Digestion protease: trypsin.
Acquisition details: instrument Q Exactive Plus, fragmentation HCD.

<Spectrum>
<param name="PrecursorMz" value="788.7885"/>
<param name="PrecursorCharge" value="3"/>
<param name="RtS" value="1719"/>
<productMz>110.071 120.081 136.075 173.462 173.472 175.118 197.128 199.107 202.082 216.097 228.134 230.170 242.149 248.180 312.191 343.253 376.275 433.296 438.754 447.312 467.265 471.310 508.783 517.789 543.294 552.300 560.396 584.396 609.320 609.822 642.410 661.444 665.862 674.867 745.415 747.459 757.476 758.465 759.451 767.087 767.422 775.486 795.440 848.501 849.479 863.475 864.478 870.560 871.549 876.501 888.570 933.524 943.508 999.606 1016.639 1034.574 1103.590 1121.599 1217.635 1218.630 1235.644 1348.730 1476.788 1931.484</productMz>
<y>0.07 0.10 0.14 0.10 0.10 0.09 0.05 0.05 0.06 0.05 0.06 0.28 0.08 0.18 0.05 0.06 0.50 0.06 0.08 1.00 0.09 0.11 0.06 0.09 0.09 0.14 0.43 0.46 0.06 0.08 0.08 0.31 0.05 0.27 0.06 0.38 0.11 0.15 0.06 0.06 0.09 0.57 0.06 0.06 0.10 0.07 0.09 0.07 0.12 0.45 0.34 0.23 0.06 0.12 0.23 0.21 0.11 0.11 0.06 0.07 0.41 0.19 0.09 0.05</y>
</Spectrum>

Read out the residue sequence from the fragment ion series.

Precursor m/z = 788.7885, charge = 3+, neutral mass = 2363.344 Da.

y series | from C-terminus | start H2O + H+ (19.018):
y1 376.275: +357.257 = K(+229.16)
y2 447.312: +71.037 = A
y3 560.396: +113.084 = L/I
y4 661.444: +101.048 = T
y5 775.486: +114.042 = N
y6 888.570: +113.084 = L/I
Going from the last y ion to the whole peptide (MH+): 1475.78 = an unresolved gap

Series: b; read from: N-terminus; start: a proton (1.007):
b1 343.253: +342.246 = L/I with the terminal +229.16
b 471.310: +128.057 = a gap, perhaps Q, or A + G
b 584.396: +113.086 = L/I
b 747.459: +163.063 = Y
b 876.501: +129.042 = E
b 933.524: +57.023 = G
b 1034.574: +101.050 = T
b 1121.599: +87.025 = S
b 1235.644: +114.045 = N
b 1348.730: +113.086 = L/I
b 1476.788: +128.058 = Q

Together the steps give (+229.16)-L(128.057 Da)LYEGTSNLQLNTLAK(+229.16), with each open stretch written as its mass. I and L are not distinguished.

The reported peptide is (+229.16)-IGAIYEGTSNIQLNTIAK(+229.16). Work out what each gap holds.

128.057: GA, 128.059 by calculation
Total: 2363.347 Da calculated, 2363.344 Da from the precursor.

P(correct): 0.99
Marked peaks:
136.075  immonium Y
202.082  SN internal
216.097  NT internal
228.134  NI internal
230.170  tag ion
242.149  IQ internal
343.253  b1
376.275  y1
447.312  y2
471.310  b3
560.396  y3
584.396  b4
661.444  y4
747.459  b5
757.476  y5-H2O
758.465  y5-NH3
775.486  y5
848.501  a6
870.560  y6-H2O
871.549  y6-NH3
876.501  b6
888.570  y6
933.524  b7
999.606  y7-NH3
1034.574  b8
1103.590  b9-H2O
1121.599  b9
1217.635  b10-H2O
1218.630  b10-H2O isotope
1235.644  b10
1348.730  b11
1476.788  b12